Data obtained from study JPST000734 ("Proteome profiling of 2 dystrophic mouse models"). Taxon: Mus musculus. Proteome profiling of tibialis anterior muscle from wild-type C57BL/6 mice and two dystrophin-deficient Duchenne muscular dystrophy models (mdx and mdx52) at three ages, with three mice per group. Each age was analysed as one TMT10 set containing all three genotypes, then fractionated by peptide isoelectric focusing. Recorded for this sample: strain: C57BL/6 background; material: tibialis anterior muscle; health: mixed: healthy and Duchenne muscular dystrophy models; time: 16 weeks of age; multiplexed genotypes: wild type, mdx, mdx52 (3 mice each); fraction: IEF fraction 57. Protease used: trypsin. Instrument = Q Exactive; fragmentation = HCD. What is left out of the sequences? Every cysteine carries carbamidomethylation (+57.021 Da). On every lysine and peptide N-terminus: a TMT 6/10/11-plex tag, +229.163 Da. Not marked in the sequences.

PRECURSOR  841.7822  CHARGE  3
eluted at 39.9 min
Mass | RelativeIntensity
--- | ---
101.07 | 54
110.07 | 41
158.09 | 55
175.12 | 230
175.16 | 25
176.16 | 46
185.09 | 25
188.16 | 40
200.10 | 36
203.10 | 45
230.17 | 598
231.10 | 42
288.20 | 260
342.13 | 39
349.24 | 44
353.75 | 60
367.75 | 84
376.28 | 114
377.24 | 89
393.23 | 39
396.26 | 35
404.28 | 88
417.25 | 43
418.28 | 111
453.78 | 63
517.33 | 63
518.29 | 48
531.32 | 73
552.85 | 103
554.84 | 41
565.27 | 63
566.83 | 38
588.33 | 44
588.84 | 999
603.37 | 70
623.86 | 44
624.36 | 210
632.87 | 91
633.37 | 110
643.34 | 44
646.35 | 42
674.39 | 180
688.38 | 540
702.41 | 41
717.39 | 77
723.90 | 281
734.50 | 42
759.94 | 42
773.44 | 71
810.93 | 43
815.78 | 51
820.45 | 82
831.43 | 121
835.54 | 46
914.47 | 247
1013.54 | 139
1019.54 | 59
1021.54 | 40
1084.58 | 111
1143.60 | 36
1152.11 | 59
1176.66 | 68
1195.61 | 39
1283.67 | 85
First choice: FKTPEDAQAVM(+15.99)NAQTEIR [firm]
Mods: oxidation on M11 | Precursor mass error: +1.7 ppm | From protein: La-related protein 7 (Larp7, Q05CL8)
Assigned peaks: 101.07 [Imm-Q], 158.09 [y1-NH3], 175.12 [y1], 200.10 [internal AQ], 203.10 [internal TE-CO], 230.17 [tag ion], 231.10 [internal TE], 288.20 [y2], 342.13 [internal PED], 349.24 [a1], 367.75 [b2(2+)], 377.24 [b1], 417.25 [y3], 418.28 [b3(2+)], 518.29 [y4], 531.32 [b5(2+)], 588.84 [b6(2+)], 624.36 [b7(2+)], 646.35 [y5], 688.38 [b8(2+)], 717.39 [y6], 723.90 [b9(2+)], 734.50 [b2], 773.44 [b10(2+)], 820.45 [prec-CH4SO(3+)], 831.43 [y7], 835.54 [b3], 914.47 [y8-CH4SO], 1013.54 [y9-CH4SO], 1084.58 [y10-CH4SO], 1176.66 [b6], 1283.67 [y12-CH4SO]